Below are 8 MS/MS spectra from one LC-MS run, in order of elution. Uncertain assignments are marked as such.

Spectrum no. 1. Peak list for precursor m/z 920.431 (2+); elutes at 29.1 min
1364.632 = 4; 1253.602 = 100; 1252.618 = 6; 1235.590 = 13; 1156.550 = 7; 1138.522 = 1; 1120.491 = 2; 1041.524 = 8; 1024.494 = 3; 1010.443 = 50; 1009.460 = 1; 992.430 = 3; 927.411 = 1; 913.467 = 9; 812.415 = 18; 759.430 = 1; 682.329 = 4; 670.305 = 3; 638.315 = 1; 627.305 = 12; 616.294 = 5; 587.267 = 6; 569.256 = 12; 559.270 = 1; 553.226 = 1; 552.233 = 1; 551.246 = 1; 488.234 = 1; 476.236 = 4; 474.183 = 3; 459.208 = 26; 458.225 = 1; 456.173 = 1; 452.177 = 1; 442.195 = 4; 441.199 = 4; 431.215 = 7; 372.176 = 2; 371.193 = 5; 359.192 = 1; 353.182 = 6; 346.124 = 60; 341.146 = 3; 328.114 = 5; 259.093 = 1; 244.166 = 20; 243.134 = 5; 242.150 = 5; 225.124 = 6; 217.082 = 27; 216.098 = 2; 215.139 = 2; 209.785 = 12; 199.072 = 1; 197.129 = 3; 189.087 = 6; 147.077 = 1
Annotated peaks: y11 (1253.602), b3 (346.124), b9-H2O (1010.443), b2 (217.082), b4 (459.208), y2 (244.166), y7 (812.415), y11-H2O (1235.590), b5-H2O (569.256), y11++ (627.305), y8 (913.467), y9 (1041.524), y10 (1156.550), a4 (431.215), b5 (587.267), internal ELQ-H2O (353.182), a2 (189.087), internal EL-H2O (225.124), internal ELQ (371.193), internal EL (243.134), internal LQ (242.150), b3-H2O (328.114), y5 (616.294), y12-NH3 (1364.632), internal PN[Deamidated]QT (442.195), y12-H2O++ (682.329), b4-H2O (441.199), internal PV (197.129), y9-NH3 (1024.494), internal QPN[Deamidated] (341.146), internal EL-CO (215.139), internal EEL (372.176), y3 (359.192), a5 (559.270), internal PN[Deamidated]QTPV (638.315), internal EE (259.093), y4 (488.234), b2-H2O (199.072), b8 (927.411)
Sequence: SEELQPN[Deamidated]QTPVQEDPK, 0.99
Chemical formula: C77H122N20O32
Matched intensity: 91%
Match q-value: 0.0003
Species: Synechocystis sp.
Observed mass: 1838.847 Da

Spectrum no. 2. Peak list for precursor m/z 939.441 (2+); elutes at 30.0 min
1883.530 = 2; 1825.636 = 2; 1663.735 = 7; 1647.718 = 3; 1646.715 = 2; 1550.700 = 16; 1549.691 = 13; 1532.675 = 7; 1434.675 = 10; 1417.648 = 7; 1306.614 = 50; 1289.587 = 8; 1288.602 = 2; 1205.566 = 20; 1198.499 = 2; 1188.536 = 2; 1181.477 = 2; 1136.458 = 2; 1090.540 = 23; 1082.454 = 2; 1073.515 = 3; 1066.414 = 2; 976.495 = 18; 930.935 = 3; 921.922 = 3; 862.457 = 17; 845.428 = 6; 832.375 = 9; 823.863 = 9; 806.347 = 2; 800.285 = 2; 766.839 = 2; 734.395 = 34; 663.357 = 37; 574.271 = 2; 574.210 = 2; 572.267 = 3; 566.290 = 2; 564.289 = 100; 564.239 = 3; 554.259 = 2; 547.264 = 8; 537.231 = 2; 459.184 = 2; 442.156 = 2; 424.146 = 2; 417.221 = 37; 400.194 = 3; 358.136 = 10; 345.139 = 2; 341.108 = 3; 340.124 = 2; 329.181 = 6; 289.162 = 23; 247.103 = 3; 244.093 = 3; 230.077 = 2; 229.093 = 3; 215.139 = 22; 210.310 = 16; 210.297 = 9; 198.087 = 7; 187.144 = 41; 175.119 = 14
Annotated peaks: y4 (564.289), y11 (1306.614), a2 (187.144), y3 (417.221), y5 (663.357), y6 (734.395), y9 (1090.540), y2 (289.162), b2 (215.139), y10 (1205.566), y8 (976.495), y7 (862.457), y13 13C (1550.700), y1 (175.119), y13 (1549.691), internal NN[Deamidated]Q (358.136), y12 (1434.675), y14++ (832.375), y14-NH3++ (823.863), y4-NH3 (547.264), y11-NH3 (1289.587), y13-NH3 (1532.675), y14 (1663.735), y12-NH3 (1417.648), y7-NH3 (845.428), b3 (329.181), y9-NH3 (1073.515), y3-NH3 (400.194), y14-NH3 13C (1647.718), prec-NH3++ (930.935), internal N[Deamidated]Q (244.093), internal NN (229.093), b5 (572.267), b11-NH3 (1198.499), internal NN[Deamidated] (230.077), b5-H2O (554.259), y14-NH3 (1646.715), internal N[Deamidated]QT (345.139), internal NN[Deamidated]QT (459.184), y10-NH3 (1188.536), y13-NH3++ (766.839), y11-H2O (1288.602)
Sequence: TLNN[Deamidated]QTDNNQAVFQNR, 0.98
Chemical formula: C76H120N26O30
Matched intensity: 89%
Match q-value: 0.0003
Species: Synechocystis sp.
Observed mass: 1876.867 Da

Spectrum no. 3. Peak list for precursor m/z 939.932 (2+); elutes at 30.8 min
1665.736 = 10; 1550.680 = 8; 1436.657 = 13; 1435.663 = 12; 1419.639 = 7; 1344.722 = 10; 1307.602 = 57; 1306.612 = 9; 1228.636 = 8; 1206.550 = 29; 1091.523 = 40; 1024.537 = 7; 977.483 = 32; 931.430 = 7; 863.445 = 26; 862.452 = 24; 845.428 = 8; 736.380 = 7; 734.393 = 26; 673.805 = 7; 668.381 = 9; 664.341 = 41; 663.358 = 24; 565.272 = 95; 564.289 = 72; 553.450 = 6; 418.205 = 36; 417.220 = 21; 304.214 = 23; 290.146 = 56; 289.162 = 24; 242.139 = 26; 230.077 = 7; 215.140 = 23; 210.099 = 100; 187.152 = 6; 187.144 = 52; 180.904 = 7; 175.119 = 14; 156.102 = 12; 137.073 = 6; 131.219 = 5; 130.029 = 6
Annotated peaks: y4 (564.289), y11 (1307.602), a2 (187.144), y9 (1091.523), y8 (977.483), y10 (1206.550), y6 (734.393), y5 (663.358), y7 (862.452), y2 (289.162), b2 (215.140), y3 (417.220), y1 (175.119), y12 13C (1436.657), y12 (1435.663), y13 (1550.680), y7-NH3 (845.428), internal NN[Deamidated] (230.077)
Sequence: TLNN[Deamidated]QTDNN[Deamidated]QAVFQNR, 0.70; alternatively TLNNQ[Deamidated]TDNN[Deamidated]QAVFQNR, 0.15; alternatively TLN[Deamidated]NQTDNN[Deamidated]QAVFQNR, 0.10
Localization is not certain.
Species: Synechocystis sp.
Observed mass: 1877.849 Da

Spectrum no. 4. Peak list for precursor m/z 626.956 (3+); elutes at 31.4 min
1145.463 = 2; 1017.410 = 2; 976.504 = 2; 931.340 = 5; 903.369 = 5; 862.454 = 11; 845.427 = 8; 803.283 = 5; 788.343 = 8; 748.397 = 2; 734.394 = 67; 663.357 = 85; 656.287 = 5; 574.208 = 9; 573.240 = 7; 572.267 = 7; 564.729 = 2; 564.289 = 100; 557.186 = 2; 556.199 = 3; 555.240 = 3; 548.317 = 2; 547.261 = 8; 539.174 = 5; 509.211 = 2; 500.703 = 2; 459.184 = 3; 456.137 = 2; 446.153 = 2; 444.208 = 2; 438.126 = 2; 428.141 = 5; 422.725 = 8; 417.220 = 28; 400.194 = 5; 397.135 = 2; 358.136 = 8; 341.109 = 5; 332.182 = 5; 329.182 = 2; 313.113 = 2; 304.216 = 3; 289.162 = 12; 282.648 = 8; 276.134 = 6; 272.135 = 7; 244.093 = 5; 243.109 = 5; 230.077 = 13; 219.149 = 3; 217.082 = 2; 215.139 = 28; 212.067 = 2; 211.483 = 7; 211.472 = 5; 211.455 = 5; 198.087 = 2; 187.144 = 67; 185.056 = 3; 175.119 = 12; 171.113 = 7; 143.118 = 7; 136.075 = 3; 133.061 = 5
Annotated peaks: y4 (564.289), y5 (663.357), y6 (734.394), a2 (187.144), b2 (215.139), y3 (417.220), internal NN[Deamidated] (230.077), y1 (175.119), y2 (289.162), y7 (862.454), y4++ (282.648), y4-NH3 (547.261), y7-NH3 (845.427), b7 (788.343), internal NN[Deamidated]Q (358.136), internal AV-CO (143.118), b5 (572.267), internal AV (171.113), y2-NH3 (272.135), internal FQ (276.134), internal N[Deamidated]Q (244.093), b8 (903.369), y3-NH3 (400.194), y5++ (332.182), b6-NH3 (656.287), internal NQ (243.109), internal NN[Deamidated]QT (459.184), b5-NH3 (555.240), b4 (444.208), internal TD (217.082), b3 (329.182), y8 (976.504), b9 (1017.410), internal TDN[Deamidated]N (446.153), b10 (1145.463)
Sequence: TLNN[Deamidated]QTDN[Deamidated]NQAVFQNR, 0.80; alternatively TLN[Deamidated]NQTDN[Deamidated]NQAVFQNR, 0.10
Localization is not certain.
Species: Synechocystis sp.
Observed mass: 1877.846 Da

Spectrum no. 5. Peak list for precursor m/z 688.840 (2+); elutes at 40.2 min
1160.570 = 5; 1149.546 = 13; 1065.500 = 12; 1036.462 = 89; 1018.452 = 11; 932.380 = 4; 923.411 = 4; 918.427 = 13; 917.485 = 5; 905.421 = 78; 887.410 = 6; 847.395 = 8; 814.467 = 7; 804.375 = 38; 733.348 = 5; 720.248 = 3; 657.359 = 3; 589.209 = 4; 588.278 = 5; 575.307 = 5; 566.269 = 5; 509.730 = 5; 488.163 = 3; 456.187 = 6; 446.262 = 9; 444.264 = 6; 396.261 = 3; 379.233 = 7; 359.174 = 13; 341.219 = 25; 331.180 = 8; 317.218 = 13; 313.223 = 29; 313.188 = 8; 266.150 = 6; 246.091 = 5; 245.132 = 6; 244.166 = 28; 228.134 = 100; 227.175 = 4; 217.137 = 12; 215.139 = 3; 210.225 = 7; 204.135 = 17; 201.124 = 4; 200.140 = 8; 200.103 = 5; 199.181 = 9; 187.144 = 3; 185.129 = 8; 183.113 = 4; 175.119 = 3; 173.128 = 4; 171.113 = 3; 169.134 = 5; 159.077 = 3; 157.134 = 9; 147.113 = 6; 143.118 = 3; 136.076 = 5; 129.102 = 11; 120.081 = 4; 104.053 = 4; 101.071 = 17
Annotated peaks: b3 (228.134), y9 (1036.462), y8 (905.421), y7 (804.375), a4 (313.223), b4 (341.219), y2 (204.135), y3 (317.218), y10 (1149.546), internal IM-CO (217.137), y1-H2O (129.102), y9-H2O (1018.452), y4 (446.262), internal LI-CO (199.181), a3 (200.140), internal IM (245.132), y8-H2O (887.410), y1 (147.113), y9-H2O++ (509.730), y10-H2O++ (566.269), y5 (575.307), internal LI (227.175), imm. M (104.053), internal N[Deamidated]NEE (488.163), internal GL (171.113), internal GL-CO (143.118)
Sequence: GGLIMTN[Deamidated]NEELGK, 0.50; alternatively GGLIMTNN[Deamidated]EELGK, 0.45
Localization is not certain.
Species: Synechocystis sp.
Observed mass: 1375.665 Da

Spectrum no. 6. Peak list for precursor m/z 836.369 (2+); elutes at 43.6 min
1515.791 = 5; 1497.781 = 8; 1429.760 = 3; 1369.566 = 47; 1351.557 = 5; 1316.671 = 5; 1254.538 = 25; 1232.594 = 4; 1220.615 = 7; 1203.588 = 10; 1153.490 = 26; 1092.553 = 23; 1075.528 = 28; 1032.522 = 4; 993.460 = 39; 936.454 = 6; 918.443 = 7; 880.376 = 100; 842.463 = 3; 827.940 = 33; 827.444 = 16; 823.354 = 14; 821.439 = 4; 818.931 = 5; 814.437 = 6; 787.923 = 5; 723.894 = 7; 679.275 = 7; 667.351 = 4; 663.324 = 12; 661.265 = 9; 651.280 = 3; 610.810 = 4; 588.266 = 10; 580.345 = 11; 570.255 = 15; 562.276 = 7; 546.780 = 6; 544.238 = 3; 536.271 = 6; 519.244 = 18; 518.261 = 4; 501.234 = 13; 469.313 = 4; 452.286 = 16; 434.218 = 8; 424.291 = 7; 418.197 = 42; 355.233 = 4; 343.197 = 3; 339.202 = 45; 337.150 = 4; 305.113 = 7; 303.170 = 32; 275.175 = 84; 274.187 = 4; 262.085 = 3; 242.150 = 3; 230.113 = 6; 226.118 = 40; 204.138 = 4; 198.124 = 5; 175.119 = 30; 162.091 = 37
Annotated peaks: y7 (880.376), a2 (275.175), y11 (1369.566), b3 (418.197), y8 (993.460), b2 (303.170), y1 (175.119), y9 (1153.490), y10 (1254.538), b4 (519.244), y6 (823.354), b4-H2O (501.234), y5 (663.324), b5-H2O (661.265), y3 (434.218), b5 (679.275), y4 (562.276), internal TQ (230.113), y11-H2O (1351.557), y2 (274.187), a5 (651.280), internal TC[Carbamidomethyl] (262.085)
Sequence: [Delta:H(2)C(2)]-IYDTC[Carbamidomethyl]IGC[Carbamidomethyl]TQC[Carbamidomethyl]VR, 0.85
Matched intensity: 55%
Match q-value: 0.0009
Species: Synechocystis sp.
Observed mass: 1670.723 Da

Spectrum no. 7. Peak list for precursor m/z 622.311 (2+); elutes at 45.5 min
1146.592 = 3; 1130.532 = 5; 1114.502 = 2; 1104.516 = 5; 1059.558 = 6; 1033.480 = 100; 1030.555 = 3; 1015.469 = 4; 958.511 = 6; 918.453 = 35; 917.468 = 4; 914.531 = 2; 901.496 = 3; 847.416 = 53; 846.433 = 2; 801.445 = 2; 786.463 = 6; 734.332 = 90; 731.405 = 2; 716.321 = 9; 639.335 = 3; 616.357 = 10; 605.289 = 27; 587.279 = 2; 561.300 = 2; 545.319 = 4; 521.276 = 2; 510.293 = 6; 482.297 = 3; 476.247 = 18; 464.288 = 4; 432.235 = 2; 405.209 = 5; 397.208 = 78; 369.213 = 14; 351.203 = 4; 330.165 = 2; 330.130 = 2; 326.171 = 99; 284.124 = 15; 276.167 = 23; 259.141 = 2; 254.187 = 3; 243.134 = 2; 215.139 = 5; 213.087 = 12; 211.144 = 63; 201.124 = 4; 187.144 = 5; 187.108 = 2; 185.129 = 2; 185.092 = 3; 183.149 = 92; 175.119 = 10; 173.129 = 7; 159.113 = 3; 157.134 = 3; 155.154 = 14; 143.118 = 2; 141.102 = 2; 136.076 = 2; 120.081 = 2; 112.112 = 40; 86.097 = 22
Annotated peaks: y9 (1033.480), b3 (326.171), a2 (183.149), y6 (734.332), b4 (397.208), b2 (211.144), y7 (847.416), a1 (112.112), y8 (918.453), y5 (605.289), y2 (276.167), imm. L/I (86.097), y4 (476.247), a4 (369.213), y1 (175.119), y6-H2O (716.321), b5 (510.293), y10 (1104.516), internal IE-CO (215.139), y3 (405.209), y9-H2O (1015.469), a5 (482.297), b6 (639.335), internal AI-CO (157.134), y2-NH3 (259.141), internal IE (243.134), y5-H2O (587.279), internal AI (185.129), internal EEA (330.130)
Sequence: [Delta:H(2)C(2)]-IADAIEEAETR, 0.85
Matched intensity: 84%
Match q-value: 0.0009
Species: Synechocystis sp.
Observed mass: 1242.607 Da

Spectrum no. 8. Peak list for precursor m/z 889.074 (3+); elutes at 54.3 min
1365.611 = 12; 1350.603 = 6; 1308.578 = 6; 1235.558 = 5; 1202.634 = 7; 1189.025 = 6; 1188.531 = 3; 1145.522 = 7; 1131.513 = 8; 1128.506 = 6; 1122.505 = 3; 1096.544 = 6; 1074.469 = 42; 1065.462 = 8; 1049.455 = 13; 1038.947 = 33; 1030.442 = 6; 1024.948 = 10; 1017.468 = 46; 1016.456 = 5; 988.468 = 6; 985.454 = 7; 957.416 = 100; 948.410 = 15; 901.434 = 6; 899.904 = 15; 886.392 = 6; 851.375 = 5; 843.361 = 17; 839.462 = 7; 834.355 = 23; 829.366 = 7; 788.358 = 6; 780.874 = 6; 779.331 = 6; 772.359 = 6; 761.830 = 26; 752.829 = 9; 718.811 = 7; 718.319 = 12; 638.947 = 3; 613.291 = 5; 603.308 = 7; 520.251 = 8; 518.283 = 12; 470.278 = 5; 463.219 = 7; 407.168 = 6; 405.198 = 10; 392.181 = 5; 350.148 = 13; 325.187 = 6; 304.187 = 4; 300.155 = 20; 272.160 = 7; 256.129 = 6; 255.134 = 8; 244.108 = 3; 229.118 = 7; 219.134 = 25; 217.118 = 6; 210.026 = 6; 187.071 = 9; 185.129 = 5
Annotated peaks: y2 (219.134), b21++ (1131.513), y3-H2O (272.160), b14++ (718.811), b22++ 13C (1189.025), b19-H2O++ (1030.442), b9 (851.375), b11 (1122.505), b22++ (1188.531)
Sequence: ANHGLS[Formyl]GDARDEANSYLDYAINALS, 0.20; alternatively [Formyl]-ANHGLSGDARDEANSYLDYAINALS, 0.15
Localization is not certain.
Observed mass: 2664.200 Da

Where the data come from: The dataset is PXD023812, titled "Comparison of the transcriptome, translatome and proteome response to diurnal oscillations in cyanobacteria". The sample comes from Synechocystis sp. PCC 6803 substr. GT-I. The study asks why oscillating transcription under day-night cycles does not translate into oscillating protein levels in cyanobacteria. Synechocystis sp. PCC 6803 was grown in a turbidostat photobioreactor under an artificial sinusoidal day-night light regime and sampled at five diurnal time points in duplicate. The runs are the shotgun proteomics layer of a transcriptome, translatome and proteome comparison. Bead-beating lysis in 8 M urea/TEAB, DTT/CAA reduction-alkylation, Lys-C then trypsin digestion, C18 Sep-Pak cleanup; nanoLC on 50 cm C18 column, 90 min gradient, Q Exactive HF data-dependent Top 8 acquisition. Conditions of this sample: strain: PCC 6803 substrain GT-I; material: cells; medium: BG-11; setting: turbidostat photobioreactor, artificial day-night light regime, 7% CO2. The digesting enzyme was trypsin. Peptides were fragmented with HCD and the spectra were recorded on Q Exactive HF.